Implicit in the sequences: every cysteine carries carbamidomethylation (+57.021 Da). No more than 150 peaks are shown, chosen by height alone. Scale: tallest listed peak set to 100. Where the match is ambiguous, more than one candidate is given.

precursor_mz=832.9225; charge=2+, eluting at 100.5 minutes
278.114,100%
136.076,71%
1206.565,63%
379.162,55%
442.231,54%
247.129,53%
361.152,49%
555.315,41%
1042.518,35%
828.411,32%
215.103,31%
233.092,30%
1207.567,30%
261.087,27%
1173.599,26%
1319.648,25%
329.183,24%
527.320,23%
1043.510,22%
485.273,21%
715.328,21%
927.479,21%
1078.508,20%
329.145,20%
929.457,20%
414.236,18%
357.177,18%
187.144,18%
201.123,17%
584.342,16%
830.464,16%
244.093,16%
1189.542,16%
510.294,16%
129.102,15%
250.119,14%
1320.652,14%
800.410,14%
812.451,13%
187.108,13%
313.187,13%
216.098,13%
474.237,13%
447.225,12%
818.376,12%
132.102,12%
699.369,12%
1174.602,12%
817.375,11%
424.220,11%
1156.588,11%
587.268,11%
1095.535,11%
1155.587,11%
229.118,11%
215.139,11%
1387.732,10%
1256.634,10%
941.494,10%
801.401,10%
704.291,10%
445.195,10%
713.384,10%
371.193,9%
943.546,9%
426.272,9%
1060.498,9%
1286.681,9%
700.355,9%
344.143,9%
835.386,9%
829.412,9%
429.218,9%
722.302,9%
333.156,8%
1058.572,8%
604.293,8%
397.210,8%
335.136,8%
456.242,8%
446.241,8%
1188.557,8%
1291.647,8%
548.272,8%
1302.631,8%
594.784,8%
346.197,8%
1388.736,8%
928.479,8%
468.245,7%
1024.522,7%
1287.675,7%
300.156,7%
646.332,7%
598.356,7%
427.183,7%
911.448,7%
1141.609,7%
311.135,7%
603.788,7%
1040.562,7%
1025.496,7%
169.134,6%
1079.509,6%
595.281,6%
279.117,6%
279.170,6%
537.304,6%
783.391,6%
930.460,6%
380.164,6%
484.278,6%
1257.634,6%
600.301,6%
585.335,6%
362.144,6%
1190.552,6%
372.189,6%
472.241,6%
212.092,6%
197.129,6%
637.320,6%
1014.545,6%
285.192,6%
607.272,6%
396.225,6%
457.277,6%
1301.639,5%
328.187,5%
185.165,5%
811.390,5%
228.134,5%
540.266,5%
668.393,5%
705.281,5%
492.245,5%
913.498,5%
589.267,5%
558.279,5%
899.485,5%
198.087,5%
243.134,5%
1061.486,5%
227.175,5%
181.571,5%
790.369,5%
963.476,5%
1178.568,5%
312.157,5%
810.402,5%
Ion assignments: 132.102 y(1) +L; 247.129 y(2) +D; 346.197 y(3) +V; 830.464 y(7); 943.546 y(8) +L; 1058.572 y(9) +D; 1173.599 y(10) +D; 1286.681 y(11) +I; 1387.732 y(12) +T; 278.114 b(2) +YN; 379.162 b(3) +T; 492.245 b(4) +I; 607.272 b(5) +D; 722.302 b(6) +D; 835.386 b(7) +L; 963.476 b(8) +K; 1078.508 b(9) +D; 1206.565 b(10) +Q; 603.788 b(10)(2+); 1319.648 b(11) +I; 229.118 y(2)-H2O; 328.187 y(3)-H2O; 812.451 y(7)-H2O; 1040.562 y(9)-H2O; 1155.587 y(10)-H2O; 261.087 b(2)-NH3; 361.152 b(3)-H2O; 474.237 b(4)-H2O; 589.267 b(5)-H2O; 704.291 b(6)-H2O; 817.375 b(7)-H2O; 1060.498 b(9)-H2O; 1061.486 b(9)-NH3; 1188.557 b(10)-H2O; 1189.542 b(10)-NH3; 594.784 b(10)-H2O(2+); 1301.639 b(11)-H2O; 1302.631 b(11)-NH3; 250.119 a(2); 1178.568 a(10); 1291.647 a(11); 187.108 int(VD-CO); 187.144 int(TI-CO); 197.129 int(TI-H2O); 198.087 int(NT-H2O); 215.103 int(VD); 215.139 int(TI); 216.098 int(NT); 244.093 int(DQ); 329.183 int(NTI); 344.143 int(IDD); 357.177 int(DQI); 372.189 int(KDQ); 445.195 int(TIDD); 456.242 int(DQIV); 472.241 int(DDLK); 485.273 int(LKDQ); 136.076 Imm-Y; 279.117 b(2) isotope; 380.164 b(3) isotope; 595.281 b(10)-H2O(2+) isotope; 604.293 b(10)(2+) isotope; 1079.509 b(9) isotope; 1156.588 y(10)-H2O isotope; 1174.602 y(10) isotope; 1190.552 b(10)-NH3 isotope; 1207.567 b(10) isotope; 1287.675 y(11) isotope; 1320.652 b(11) isotope; 1388.736 y(12) isotope
Likeliest peptide: YNTIDDLKDQIVDL
Certainty: 99%
Modified residues: none
Elemental formula: C73H117N17O27
Share of listed intensity explained: 56%
Bonds covered: 12 of 13
Neutral mass: 1663.830 Da

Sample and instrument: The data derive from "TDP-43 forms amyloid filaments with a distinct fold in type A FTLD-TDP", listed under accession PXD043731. Biological source: Homo sapiens. Proteolytic enzyme: chymotrypsin. MS2 spectra: HCD, acquired on Orbitrap Eclipse.